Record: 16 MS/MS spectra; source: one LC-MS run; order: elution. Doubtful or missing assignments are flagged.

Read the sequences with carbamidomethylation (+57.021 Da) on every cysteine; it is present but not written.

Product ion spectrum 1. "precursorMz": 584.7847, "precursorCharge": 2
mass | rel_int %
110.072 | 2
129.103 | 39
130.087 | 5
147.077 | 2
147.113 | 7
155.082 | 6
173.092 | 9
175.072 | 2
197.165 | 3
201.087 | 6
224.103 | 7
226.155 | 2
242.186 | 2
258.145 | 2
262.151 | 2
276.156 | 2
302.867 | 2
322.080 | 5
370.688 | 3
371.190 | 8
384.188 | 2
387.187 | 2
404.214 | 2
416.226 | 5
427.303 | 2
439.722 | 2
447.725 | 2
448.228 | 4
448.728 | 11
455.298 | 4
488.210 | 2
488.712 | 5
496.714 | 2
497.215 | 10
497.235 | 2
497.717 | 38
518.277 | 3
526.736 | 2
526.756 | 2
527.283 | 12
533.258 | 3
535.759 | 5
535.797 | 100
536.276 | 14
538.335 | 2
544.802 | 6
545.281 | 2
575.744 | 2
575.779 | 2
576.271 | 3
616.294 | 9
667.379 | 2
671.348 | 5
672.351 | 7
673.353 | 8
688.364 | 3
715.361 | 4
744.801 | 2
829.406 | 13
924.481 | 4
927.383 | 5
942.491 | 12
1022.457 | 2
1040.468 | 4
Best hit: KLNVT[+79.9663]EQEK - secure, 99%
Explained peaks:
prec-H3PO4++	535.80
y1-H2O+	129.10
y7-H3PO4+	829.41
y8-H3PO4+	942.49
y5-H3PO4+	616.29
y1+	147.11
y1-NH3+	130.09
y7+	927.38
y8+	1040.47
b8-H3PO4+	924.48
b4+	455.30
y6-H3PO4+	715.36
y4+	533.26
prec-NH3++	576.27
y2+	276.16
b5-H3PO4+	538.34
y3-NH3+	387.19
y2-H2O+	258.15
b8+	1022.46
b6-H3PO4+	667.38
prec-H2O++	575.78
y3+	404.21
b2+	242.19
a4+	427.30

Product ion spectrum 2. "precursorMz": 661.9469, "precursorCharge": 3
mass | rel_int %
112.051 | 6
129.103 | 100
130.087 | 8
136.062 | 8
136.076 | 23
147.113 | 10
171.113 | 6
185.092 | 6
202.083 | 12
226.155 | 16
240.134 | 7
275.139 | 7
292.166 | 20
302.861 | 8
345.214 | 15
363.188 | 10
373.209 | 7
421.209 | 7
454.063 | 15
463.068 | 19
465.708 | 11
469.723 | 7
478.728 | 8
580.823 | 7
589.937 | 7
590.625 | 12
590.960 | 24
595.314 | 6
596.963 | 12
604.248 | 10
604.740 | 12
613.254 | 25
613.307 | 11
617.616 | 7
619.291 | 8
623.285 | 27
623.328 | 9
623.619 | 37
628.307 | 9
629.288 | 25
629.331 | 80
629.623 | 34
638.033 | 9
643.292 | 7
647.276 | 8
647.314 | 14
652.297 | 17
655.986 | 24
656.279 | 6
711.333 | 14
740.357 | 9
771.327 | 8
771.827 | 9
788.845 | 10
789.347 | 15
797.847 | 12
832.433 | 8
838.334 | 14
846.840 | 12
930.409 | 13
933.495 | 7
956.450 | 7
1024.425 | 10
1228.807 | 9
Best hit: YKEIEHSS[+79.9663]PPSHS[+79.9663]PKT - favoured, 65%; alternatively YKEIEHSS[+79.9663]PPS[+79.9663]HSPKT - outside chance, 10%; alternatively YKEIEHS[+79.9663]SPPSHS[+79.9663]PKT - outside chance, 10%
Explained peaks (best match):
prec-H3PO4+++ 13C	629.62
prec-H3PO4+++	629.29
Imm-Y	136.08
b2+	292.17
y3+	345.21
y8+	930.41
y14-H3PO4++	797.85
y14++	846.84
y8++	465.71
b13-H3PO4++ 13C	771.83
b13-H3PO4++	771.33
b11-H3PO4++	619.29
y8-H3PO4+	832.43
b8-H3PO4++	478.73
b3+	421.21
b2-NH3+	275.14
b8-H3PO4+	956.45

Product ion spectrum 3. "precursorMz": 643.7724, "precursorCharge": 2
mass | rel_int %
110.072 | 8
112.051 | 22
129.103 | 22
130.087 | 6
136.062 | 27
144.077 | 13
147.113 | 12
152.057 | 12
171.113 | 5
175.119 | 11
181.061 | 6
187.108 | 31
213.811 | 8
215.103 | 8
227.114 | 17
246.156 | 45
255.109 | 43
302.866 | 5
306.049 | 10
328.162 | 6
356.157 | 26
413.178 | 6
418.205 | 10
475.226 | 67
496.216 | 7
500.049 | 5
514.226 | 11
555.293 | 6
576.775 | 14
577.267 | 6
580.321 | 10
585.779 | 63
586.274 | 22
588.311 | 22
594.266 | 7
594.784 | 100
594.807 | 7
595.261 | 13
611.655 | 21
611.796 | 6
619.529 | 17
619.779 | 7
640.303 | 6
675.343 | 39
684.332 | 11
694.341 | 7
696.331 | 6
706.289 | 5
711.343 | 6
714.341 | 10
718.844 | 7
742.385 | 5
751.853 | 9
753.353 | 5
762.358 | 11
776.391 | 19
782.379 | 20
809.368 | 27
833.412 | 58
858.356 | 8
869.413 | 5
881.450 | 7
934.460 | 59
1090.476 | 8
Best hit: GS[+79.9663]QTGTSIGGDAR - secure, 98%
Explained peaks:
prec-H3PO4++	594.78
y5+	475.23
y10+	934.46
y9+	833.41
y2+	246.16
b3-H3PO4+	255.11
y7+	675.34
b4-H3PO4+	356.16
y6+	588.31
y8+	776.39
b6-H3PO4+	514.23
y1+	175.12
b8-H3PO4+	714.34
y4+	418.21
b5-H3PO4+	413.18
internal IG	171.11

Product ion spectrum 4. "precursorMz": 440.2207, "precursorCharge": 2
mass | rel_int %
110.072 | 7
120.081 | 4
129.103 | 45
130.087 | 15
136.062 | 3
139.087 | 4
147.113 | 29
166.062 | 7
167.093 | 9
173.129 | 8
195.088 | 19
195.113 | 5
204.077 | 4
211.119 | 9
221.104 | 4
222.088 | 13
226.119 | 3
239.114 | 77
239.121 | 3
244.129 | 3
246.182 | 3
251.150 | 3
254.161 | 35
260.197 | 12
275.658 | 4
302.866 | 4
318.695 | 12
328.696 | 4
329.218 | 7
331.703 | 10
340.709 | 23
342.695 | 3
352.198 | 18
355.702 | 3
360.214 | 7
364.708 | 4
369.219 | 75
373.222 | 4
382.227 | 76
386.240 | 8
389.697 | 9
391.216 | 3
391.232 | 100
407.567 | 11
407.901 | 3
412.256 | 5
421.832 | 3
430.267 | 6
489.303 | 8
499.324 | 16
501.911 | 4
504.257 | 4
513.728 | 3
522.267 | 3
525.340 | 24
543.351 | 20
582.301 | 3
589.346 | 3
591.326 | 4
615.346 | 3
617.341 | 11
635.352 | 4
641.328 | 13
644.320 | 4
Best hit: THLTS[+79.9663]LK - probable, 85%; alternatively THLT[+79.9663]SLK - outside chance, 10%
Explained peaks (best match):
prec-H3PO4++	391.23
b2+	239.11
y1-H2O+	129.10
y1+	147.11
y6-H3PO4++	340.71
y5-H3PO4+	543.35
b3+	352.20
y1-NH3+	130.09
y5+	641.33
y2+	260.20
y6++	389.70
a2+	211.12
Imm-H	110.07
y3-H3PO4+	329.22
y4-H3PO4+	430.27
b6-H3PO4+	635.35
b2-H2O+	221.10
b5-H3PO4+	522.27
internal HL	251.15

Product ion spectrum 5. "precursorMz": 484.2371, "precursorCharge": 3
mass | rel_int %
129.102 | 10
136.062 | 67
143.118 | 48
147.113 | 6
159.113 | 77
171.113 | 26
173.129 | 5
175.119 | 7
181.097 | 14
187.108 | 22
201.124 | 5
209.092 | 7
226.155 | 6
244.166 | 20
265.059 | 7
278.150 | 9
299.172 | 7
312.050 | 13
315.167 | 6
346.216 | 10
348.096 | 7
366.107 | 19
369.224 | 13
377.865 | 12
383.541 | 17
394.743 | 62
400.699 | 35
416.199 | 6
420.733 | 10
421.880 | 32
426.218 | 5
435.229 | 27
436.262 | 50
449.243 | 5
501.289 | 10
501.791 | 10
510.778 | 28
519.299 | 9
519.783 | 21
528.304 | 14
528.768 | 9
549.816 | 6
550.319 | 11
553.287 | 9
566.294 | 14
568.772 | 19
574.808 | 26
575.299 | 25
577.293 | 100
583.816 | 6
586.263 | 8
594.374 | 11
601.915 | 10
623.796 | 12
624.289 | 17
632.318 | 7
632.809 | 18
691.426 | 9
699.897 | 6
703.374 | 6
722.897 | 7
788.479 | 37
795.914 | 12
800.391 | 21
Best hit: SVQPTS[+79.9663]EERIPK - probable, 85%
Explained peaks:
a2+	159.11
b2+	187.11
y9-H3PO4++	519.78
y2+	244.17
y9++	568.77
y10-NH3++	624.29
y10-H2O++	623.80
y1-H2O+	129.10
y7-H3PO4++	420.73
y10-H3PO4++	583.82
y2-H2O+	226.16
y1+	147.11
b3+	315.17

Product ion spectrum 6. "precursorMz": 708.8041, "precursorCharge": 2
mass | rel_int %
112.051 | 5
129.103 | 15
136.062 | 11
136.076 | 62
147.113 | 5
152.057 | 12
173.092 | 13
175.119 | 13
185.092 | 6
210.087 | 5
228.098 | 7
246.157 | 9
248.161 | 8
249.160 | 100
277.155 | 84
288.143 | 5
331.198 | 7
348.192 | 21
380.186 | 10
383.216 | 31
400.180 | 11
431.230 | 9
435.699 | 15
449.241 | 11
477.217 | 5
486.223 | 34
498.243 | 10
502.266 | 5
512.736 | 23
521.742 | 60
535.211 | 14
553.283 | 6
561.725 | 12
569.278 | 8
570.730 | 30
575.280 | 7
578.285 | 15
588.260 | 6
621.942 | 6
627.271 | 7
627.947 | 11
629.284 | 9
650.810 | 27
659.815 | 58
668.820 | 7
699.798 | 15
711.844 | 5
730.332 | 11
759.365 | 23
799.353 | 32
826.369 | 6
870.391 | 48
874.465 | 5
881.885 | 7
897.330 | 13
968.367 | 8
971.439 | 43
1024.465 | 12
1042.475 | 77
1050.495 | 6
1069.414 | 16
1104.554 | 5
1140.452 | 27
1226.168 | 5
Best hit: YLATAS[+79.9663]TMDHAR - secure, 98%
Explained peaks:
a2+	249.16
b2+	277.16
y10-H3PO4+	1042.48
Imm-Y	136.08
y10-H3PO4++	521.74
prec-H3PO4++	659.82
y8-H3PO4+	870.39
y9-H3PO4+	971.44
y9-H3PO4++	486.22
y7-H3PO4+	799.35
y3+	383.22
y10++	570.73
y10+	1140.45
b3+	348.19
y9+	1069.41
prec-H2O++	699.80
y8-H3PO4++	435.70
y11-H3PO4++	578.29
y9++	535.21
y1+	175.12
y7+	897.33
internal AT	173.09
y10-H2O++	561.73
y7-H3PO4++	400.18
y6+	730.33
b4+	449.24
y4+	498.24
y2+	246.16
y5+	629.28
b4-H2O+	431.23
y8+	968.37
y11++	627.27
b5-H2O+	502.27

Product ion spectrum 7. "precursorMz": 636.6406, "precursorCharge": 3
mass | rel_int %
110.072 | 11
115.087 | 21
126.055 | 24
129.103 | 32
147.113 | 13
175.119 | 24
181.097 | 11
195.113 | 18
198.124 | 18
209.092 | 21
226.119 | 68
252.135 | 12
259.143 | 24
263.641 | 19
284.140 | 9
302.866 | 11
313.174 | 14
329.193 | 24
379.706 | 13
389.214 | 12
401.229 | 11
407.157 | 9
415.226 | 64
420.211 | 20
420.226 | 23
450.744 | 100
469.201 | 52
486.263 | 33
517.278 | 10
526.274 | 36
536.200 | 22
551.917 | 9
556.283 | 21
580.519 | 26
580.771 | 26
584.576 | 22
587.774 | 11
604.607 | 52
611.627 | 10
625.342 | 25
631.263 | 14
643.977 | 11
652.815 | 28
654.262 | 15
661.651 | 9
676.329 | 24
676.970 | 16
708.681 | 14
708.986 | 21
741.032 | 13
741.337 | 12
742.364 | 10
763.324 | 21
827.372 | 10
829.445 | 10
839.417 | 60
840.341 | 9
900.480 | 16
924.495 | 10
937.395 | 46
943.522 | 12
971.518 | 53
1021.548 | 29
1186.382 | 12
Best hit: HRPQAPAAAAPWSAS[+79.9663]PGR - favoured, 80%; alternatively HRPQAPAAAAPWS[+79.9663]ASPGR - outside chance, 10%
Explained peaks (best match):
b9++	450.74
internal PQ	226.12
b8++	415.23
y8-H3PO4+	839.42
b10+	971.52
y8++	469.20
y8+	937.40
b11-NH3++	526.27
b10++	486.26
y1+	175.12
y3+	329.19
y6-H3PO4+	556.28
y8-H3PO4++	420.21
internal PQ-CO	198.12
b9+	900.48
y6+	654.26
b7++	379.71
a10+	943.52
Imm-H	110.07
b8+	829.45
y7-H3PO4+	742.36
internal PW	284.14
y7+	840.34

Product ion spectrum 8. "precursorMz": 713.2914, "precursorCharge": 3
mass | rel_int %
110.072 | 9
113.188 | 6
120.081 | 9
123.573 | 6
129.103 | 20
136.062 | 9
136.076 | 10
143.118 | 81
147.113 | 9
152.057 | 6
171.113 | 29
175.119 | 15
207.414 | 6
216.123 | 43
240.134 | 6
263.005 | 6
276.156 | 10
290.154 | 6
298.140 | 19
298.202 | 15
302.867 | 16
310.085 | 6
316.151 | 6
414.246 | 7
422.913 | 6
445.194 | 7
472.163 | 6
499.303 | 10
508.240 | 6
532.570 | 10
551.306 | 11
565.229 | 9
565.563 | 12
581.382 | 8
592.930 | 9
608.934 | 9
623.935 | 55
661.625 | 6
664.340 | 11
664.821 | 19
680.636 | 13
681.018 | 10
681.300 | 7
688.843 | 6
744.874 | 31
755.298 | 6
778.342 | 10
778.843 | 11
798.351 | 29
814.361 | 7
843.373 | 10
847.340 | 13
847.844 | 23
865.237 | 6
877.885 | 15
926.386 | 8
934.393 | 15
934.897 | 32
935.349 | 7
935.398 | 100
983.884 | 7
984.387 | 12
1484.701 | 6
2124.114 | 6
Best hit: DSLEPSSM[+15.9949]EAS[+79.9663]PEMHPAAR - favoured, 80%
Explained peaks:
y15-H3PO4++	798.35
y15++ 13C	847.84
b3-H2O+	298.14
y1+	175.12
prec-H3PO4+++	680.64
y15++	847.34
y5+	551.31
y5++	276.16
y10-NH3++	565.23
Imm-H	110.07
b4+	445.19
y4+	414.25
b3+	316.15
y13++	755.30

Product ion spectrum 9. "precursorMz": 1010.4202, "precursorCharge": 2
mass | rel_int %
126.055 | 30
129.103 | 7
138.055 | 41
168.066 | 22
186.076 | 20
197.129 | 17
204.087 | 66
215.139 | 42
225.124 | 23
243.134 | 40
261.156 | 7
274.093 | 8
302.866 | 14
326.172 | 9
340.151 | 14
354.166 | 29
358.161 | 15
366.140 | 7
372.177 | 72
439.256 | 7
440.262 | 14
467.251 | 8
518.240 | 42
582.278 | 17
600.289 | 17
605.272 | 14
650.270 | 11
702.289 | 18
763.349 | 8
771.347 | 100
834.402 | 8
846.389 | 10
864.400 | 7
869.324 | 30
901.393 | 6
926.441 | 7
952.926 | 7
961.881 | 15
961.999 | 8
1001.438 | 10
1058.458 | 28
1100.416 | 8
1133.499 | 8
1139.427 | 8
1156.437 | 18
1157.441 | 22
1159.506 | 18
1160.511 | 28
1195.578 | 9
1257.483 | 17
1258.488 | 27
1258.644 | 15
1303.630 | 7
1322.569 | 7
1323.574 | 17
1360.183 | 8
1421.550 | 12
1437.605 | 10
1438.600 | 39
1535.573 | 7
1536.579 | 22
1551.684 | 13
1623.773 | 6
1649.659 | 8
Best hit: EIEIDYTGTEPS[+79.9663]SPCNK - probable, 90%; alternatively EIEIDYTGTEPSS[+79.9663]PCNK - outside chance, 10%
Explained peaks (best match):
y7-H3PO4+	771.35
b3+	372.18
y4+	518.24
a2+	215.14
b2+	243.13
y7+	869.32
b3-H2O+	354.17
y10-H3PO4+	1058.46
b2-H2O+	225.12
y10+ 13C	1157.44
y10+	1156.44
y11-H3PO4+	1159.51
b5+	600.29
b5-H2O+	582.28
y11+	1257.48
internal EID	358.16
internal EID-H2O	340.15
y5+	605.27
y9-H3PO4+	1001.44
y13-H3PO4+	1437.61
b7-H2O+	846.39
b10-H2O+	1133.50
b4-H2O+	467.25
b6+	763.35
y1-H2O+	129.10
b7+	864.40
y13+	1535.57
y2+	261.16
y12-H3PO4+	1322.57

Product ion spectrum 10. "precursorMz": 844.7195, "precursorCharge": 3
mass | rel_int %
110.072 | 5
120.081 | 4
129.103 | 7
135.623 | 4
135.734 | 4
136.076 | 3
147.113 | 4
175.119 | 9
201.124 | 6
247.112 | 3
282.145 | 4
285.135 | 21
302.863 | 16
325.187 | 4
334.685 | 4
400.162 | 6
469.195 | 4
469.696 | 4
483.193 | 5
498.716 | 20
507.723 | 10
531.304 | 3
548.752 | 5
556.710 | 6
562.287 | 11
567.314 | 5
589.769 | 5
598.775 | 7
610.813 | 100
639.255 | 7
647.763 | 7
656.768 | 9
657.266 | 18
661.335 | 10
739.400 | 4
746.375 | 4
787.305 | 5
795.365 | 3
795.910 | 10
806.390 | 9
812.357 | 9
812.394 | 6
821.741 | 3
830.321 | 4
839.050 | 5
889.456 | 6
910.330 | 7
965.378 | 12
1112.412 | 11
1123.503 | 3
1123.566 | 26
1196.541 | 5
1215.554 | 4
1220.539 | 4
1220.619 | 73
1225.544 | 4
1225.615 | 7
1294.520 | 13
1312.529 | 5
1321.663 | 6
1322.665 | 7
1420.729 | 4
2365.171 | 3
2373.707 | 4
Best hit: FHDTSS[+79.9663]PLM[+15.9949]VTPPSAEAHWAVR - favoured, 70%; alternatively FHDTS[+79.9663]SPLM[+15.9949]VTPPSAEAHWAVR - outside chance, 20%; alternatively FHDT[+79.9663]SSPLM[+15.9949]VTPPSAEAHWAVR - outside chance, 5%
Explained peaks (best match):
y11++	610.81
y11+	1220.62
y10+	1123.57
b2+	285.14
b6-H3PO4+	657.27
b11-H2O+	1294.52
b8+	965.38
y10++	562.29
b9+	1112.41
b9-H3PO4++	507.72
y12++	661.34
b11++	656.77
y1+	175.12
y12+ 13C	1322.67
b11-H2O++	647.76
internal VT	201.12
y12+	1321.66
b9++	556.71
y16++	889.46
b3+	400.16
Imm-H	110.07
b8++	483.19
prec-NH3+++	839.05
b11+	1312.53
internal PPS	282.15
y13+	1420.73
y6+	739.40
Imm-F	120.08
y5++	334.69
y4+	531.30
internal M[+15.9949]V	247.11

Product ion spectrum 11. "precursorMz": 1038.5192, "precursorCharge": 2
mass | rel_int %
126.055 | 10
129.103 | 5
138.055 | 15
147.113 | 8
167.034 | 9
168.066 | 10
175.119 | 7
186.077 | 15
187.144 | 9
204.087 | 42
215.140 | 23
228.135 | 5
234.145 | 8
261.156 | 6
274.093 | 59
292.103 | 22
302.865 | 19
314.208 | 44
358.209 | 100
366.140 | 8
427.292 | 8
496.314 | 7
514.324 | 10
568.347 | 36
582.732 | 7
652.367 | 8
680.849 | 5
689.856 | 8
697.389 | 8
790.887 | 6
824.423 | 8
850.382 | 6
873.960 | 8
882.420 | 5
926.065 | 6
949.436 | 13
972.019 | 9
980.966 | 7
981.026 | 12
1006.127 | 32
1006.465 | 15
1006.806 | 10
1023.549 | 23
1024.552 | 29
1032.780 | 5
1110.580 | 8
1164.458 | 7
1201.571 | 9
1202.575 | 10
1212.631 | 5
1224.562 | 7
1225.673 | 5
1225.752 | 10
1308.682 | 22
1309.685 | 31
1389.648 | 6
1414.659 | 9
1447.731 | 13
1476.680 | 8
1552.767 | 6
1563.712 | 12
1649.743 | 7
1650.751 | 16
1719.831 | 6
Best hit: TLVLSSS[+79.9663]PTSPTQEPLPGGK - probable, 85%; alternatively TLVLSS[+79.9663]SPTSPTQEPLPGGK - outside chance, 15%
Explained peaks (best match):
y4+	358.21
b3+	314.21
y6+	568.35
y13+ 13C	1309.69
y10+ 13C	1024.55
b2+	215.14
y10+	1023.55
y13+	1308.68
b5+	514.32
a2+	187.14
b4+	427.29
y11+	1110.58
y7+	697.39
y1+	147.11
y16+	1649.74
b5-H2O+	496.31
y3+	261.16
y1-H2O+	129.10

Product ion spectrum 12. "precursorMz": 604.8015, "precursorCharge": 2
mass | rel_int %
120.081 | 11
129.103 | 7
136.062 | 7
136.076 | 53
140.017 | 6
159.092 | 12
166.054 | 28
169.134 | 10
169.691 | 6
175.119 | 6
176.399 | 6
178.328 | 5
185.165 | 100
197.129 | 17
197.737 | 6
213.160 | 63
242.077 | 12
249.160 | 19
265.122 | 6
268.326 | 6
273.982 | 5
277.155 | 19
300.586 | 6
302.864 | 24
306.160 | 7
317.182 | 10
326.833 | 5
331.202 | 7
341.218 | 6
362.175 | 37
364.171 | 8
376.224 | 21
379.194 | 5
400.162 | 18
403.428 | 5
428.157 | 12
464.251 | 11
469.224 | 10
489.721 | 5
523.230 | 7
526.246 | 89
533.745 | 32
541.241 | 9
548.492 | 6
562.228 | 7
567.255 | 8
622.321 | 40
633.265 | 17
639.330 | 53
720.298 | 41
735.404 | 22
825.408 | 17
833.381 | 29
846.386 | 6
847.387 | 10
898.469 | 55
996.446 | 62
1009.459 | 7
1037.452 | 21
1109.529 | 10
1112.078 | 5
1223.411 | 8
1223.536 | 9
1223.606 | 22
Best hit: VLYLSAFTS[+79.9663]K - probable, 90%; alternatively VLYLSAFT[+79.9663]SK - outside chance, 10%
Explained peaks (best match):
a2+	185.17
b2+	213.16
y8+	996.45
y8-H3PO4+	898.47
Imm-Y	136.08
y6+	720.30
y6-H3PO4+	622.32
y7+	833.38
y7-H3PO4+	735.40
b3+	376.22
internal LY-CO	249.16
internal LY	277.16
y5+	633.27
Imm-F	120.08
y4-H3PO4+	464.25
y9+	1109.53
y3-H3PO4+	317.18
y1-H2O+	129.10
y4+	562.23
y8-H2O++	489.72

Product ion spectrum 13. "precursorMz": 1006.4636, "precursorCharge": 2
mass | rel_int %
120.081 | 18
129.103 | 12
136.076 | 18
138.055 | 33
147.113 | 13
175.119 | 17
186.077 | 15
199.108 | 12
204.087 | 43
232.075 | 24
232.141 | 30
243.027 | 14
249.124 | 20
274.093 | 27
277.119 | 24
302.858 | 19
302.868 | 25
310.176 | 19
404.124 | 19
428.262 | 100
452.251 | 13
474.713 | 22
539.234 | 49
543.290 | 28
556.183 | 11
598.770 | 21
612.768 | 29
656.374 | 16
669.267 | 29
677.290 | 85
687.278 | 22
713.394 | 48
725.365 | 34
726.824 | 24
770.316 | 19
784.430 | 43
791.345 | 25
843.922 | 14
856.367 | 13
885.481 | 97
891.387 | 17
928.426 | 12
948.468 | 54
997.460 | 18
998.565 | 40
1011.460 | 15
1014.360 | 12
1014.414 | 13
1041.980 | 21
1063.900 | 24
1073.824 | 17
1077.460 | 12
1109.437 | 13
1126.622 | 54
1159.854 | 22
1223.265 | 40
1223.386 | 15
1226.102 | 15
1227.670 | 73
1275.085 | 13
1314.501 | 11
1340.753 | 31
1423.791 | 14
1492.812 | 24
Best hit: ACGDST[+79.9663]LTQITAGLDPVGR - favoured, 70%; alternatively ACGDS[+79.9663]TLTQITAGLDPVGR - outside chance, 30%
Explained peaks (best match):
y4+	428.26
y9+	885.48
y12+	1227.67
y11+	1126.62
y7+	713.39
y8+	784.43
y10+	998.57
y13+	1340.75
y2+	232.14
y5+	543.29
b2+	232.08
b7-H3PO4+	687.28
b4+	404.12
prec-H2O++	997.46
y1+	175.12
y6+	656.37
y14-H3PO4+	1423.79
b10-H2O+	1109.44
b9+	1014.36

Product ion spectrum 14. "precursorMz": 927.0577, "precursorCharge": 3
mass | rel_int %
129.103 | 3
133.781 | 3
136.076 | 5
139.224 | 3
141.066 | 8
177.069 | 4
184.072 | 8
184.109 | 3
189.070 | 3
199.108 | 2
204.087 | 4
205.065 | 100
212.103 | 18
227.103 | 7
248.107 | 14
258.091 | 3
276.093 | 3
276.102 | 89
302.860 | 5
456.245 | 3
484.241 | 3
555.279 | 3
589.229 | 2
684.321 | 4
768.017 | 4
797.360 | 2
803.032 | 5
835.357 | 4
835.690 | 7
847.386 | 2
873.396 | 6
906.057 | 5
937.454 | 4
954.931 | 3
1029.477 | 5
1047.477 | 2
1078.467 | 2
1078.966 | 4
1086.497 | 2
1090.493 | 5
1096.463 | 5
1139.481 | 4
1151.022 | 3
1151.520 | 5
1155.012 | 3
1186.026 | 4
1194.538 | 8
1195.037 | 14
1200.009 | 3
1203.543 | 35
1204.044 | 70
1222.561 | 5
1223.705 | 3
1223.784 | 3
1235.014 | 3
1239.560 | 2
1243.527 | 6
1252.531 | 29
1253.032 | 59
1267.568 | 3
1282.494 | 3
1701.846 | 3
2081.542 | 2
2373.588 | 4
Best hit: M[+15.9949]GAPESGLAEYLFDKHTLGDSDNES[+79.9663] - uncertain, 40%; alternatively M[+15.9949]GAPESGLAEYLFDKHTLGDS[+79.9663]DNES - outside chance, 30%; alternatively M[+15.9949]GAPESGLAEYLFDKHT[+79.9663]LGDSDNES - outside chance, 15%
Explained peaks (best match):
b2+	205.07
b3+	276.10
y22-H3PO4++ 13C	1204.04
y22++ 13C	1253.03
y22-H3PO4++	1203.54
y22++	1252.53
b3-CH4SO+	212.10
a3+	248.11
b2-CH4SO+	141.07
y22+++ 13C	835.69
internal PE	227.10
b16-NH3++	873.40
y22-H2O++	1243.53
y20-H3PO4++	1090.49
Imm-Y	136.08
a2+	177.07
y22+++	835.36
y20++	1139.48
b3-H2O+	258.09
internal PESGL	484.24
internal PESGLA	555.28
y11+	1282.49
y24-H3PO4++	1267.57
y21-H3PO4++	1155.01
internal PE-CO	199.11
b6+	589.23

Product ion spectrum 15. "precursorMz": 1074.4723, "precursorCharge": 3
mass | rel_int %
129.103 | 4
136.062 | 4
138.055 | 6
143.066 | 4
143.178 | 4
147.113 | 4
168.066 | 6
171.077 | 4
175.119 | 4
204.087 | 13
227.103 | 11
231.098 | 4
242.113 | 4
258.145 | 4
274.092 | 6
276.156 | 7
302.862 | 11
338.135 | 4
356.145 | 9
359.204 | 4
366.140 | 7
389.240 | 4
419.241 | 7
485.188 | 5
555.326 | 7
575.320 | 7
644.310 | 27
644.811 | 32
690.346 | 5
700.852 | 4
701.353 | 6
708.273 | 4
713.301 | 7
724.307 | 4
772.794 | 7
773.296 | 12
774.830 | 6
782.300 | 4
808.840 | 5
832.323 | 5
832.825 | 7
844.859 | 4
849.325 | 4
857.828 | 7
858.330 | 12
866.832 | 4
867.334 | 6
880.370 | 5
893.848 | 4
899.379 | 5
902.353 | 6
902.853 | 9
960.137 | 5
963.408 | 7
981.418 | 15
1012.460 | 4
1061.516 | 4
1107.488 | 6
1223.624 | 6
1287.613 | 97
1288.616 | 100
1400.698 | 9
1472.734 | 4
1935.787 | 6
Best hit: EPEPPSNETPS[+79.9663]STETSAIPEEEIDWIEK - outside chance, 25%; alternatively EPEPPSNETPSS[+79.9663]TETSAIPEEEIDWIEK - outside chance, 25%; alternatively EPEPPSNETPSST[+79.9663]ETSAIPEEEIDWIEK - outside chance, 15%; alternatively EPEPPSNETPSSTET[+79.9663]SAIPEEEIDWIEK - outside chance, 10%
Explained peaks (best match):
y10+ 13C	1288.62
y10+	1287.61
y10++ 13C	644.81
y10++	644.31
b9+	981.42
b2+	227.10
b3+	356.15
y11+	1400.70
internal PEEEID	713.30
y4+	575.32
y2+	276.16
b9-H2O+	963.41
y11++ 13C	701.35
y5+	690.35
b8+	880.37
internal PEEE	485.19
b3-H2O+	338.14
y1+	147.11
y8+	1061.52
y3+	389.24
y1-H2O+	129.10
y11++	700.85
y2-H2O+	258.15

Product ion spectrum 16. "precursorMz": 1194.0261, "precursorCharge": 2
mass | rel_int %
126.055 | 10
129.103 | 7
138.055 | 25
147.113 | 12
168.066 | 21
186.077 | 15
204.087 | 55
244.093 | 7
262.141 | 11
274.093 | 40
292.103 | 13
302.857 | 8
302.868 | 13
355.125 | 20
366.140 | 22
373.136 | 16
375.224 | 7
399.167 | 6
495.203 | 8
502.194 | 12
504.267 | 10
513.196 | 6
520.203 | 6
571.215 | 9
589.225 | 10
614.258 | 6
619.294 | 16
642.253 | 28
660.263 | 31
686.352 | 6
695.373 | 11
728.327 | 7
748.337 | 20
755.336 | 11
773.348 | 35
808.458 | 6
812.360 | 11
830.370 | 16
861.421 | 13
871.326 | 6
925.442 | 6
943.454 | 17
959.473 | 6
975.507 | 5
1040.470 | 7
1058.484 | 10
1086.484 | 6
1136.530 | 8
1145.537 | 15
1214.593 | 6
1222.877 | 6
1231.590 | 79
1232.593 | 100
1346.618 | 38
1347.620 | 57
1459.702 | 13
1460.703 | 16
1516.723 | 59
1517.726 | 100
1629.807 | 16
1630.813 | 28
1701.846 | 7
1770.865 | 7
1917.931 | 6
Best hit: EDQFS[+79.9663]ALGLDPCLLEDELDK - secure, 99%
Explained peaks:
y10+ 13C	1232.59
y13+ 13C	1517.73
y10+	1231.59
y13+	1516.72
y11+ 13C	1347.62
y11+	1346.62
b7-H3PO4+	773.35
b6-H3PO4+	660.26
y14+ 13C	1630.81
y6+	748.34
b3-H2O+	355.13
b9-H3PO4+	943.45
y5+	619.29
b3+	373.14
b8-H3PO4+	830.37
y14+	1629.81
y12+ 13C	1460.70
y7+	861.42
y12+	1459.70
y1+	147.11
b4-H2O+	502.19
y2+	262.14
y4+	504.27
b10-H3PO4+	1058.48
b5-H3PO4+	589.23
y3+	375.22
y1-H2O+	129.10
internal PCLLED	728.33
b7+	871.33
b4+	520.20

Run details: Sample source (organism): Homo sapiens. Postmortem brain regions affected in the limbic stage of Alzheimer's disease (Braak III-IV) were compared with control brains by global proteomics, acetylation stoichiometry and phosphoproteomics. The regions are total hippocampus, CA1, entorhinal cortex and perirhinal cortex. Only 7 runs are deposited here, all from Alzheimer's disease tissue, mostly phosphoproteome runs. Experimental condition: material: brain tissue, entorhinal cortex; clinical group: Alzheimer's disease (Braak stage III-IV); extract: Fe(III)-IMAC phosphopeptide enrichment. For digestion, trypsin was used. The instrument in this experiment was Q Exactive HF; ions were fragmented by HCD.